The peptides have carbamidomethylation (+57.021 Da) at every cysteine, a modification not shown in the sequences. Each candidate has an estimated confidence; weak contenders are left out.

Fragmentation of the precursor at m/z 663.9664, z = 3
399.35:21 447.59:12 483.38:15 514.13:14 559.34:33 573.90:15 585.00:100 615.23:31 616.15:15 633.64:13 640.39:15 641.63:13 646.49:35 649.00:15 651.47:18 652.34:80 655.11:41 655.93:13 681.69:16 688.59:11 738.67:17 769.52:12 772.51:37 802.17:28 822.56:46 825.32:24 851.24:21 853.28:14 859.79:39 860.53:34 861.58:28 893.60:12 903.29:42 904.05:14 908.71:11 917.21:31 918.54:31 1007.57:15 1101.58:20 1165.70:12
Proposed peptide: HSETCPISANAYDQFNK(+8)
Probability: 0.85
Molecular formula: C78[13C]6H124N22[15N]2O30S | Cleavages seen: 6 of 16 | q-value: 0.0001 | Source protein: Uncharacterized protein (NWMN_0710, A0A0H3K7K9) | Position in protein: 26-42 | Precursor neutral mass: 1988.877 Da
Assigned peaks:
399.35 21 y(3)-NH3+
447.59 12 y(7)++ or b(8)-H2O++
483.38 15 b(9)-H2O++
514.13 14 unknown
559.34 33 unknown
573.90 15 unknown
585.00 100 b(11)++
615.23 31 b(5)+
616.15 15 b(5)+ isotope
633.64 13 unknown
640.39 15 unknown
641.63 13 unknown
646.49 35 unknown
649.00 15 unknown
651.47 18 unknown
652.34 80 unknown
655.11 41 unknown
655.93 13 unknown
681.69 16 unknown
688.59 11 y(12)++
738.67 17 unknown
769.52 12 unknown
772.51 37 unknown
802.17 28 unknown
822.56 46 y(6)+
825.32 24 b(7)+
851.24 21 unknown
853.28 14 unknown
859.79 39 unknown
860.53 34 unknown
861.58 28 unknown
893.60 12 y(7)+
903.29 42 unknown
904.05 14 unknown
908.71 11 unknown
917.21 31 unknown
918.54 31 b(16)++
1007.57 15 y(8)+
1101.58 20 unknown
1165.70 12 y(10)+

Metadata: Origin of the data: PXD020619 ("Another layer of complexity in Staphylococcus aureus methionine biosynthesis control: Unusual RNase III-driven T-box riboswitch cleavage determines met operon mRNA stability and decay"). Sample organism: Staphylococcus aureus subsp. aureus str. Newman. Protein digestion was performed with trypsin. Ions fragmented via CID. Fragments were measured at unit resolution, so match them within 0.5 m/z.